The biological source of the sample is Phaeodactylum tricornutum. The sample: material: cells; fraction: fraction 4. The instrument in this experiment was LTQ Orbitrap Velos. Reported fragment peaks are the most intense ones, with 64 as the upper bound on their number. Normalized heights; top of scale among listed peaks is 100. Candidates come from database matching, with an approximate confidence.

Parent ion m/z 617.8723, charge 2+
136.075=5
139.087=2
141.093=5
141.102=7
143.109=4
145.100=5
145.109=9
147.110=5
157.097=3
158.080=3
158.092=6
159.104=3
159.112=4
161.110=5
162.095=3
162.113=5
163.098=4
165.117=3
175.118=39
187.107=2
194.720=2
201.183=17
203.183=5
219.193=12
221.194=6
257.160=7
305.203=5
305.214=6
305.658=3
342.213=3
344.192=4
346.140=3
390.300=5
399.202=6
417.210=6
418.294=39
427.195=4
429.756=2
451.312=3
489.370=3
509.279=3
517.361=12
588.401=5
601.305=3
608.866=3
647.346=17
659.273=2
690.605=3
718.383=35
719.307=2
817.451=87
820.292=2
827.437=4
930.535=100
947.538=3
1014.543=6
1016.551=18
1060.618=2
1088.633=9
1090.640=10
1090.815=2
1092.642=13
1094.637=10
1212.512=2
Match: not identified
Measured neutral mass: 1233.730 Da